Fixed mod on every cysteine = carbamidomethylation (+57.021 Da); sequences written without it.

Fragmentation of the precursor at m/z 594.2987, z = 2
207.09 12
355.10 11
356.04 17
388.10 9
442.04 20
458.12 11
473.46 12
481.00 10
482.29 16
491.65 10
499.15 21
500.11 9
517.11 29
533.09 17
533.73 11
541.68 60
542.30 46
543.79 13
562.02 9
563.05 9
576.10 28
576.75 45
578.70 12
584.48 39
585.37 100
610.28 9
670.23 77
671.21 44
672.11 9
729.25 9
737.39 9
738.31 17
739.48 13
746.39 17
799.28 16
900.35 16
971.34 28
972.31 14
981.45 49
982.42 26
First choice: KPTDPAQGSVTS (confidence 90%)
Chemical formula: C49H82N14O20 | Calculated mass: 1186.5830 Da | Precursor mass error: -0.1 ppm | Taxon: Ceratopteris richardii | Stretches of unproven order: K1-D4, P5-A6, G8-V10
Ions assigned: 207.09 (y2) | 442.04 (b4) | 541.68 (b11 2+) | 585.37 (parent-H2O 2+) | 610.28 (b6) | 729.25 (y8-NH3) | 738.31 (b7) | 746.39 (y8) | 981.45 (b10) | 982.42 (b10 13C)

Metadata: The biological material was derived from Ceratopteris richardii. Recorded for this sample: run type: fraction series; material: frond extract; extract: native extract, size exclusion chromatography. Protein cleavage by trypsin. The instrument was Orbitrap Fusion. Fragment tolerance: 0.5 m/z.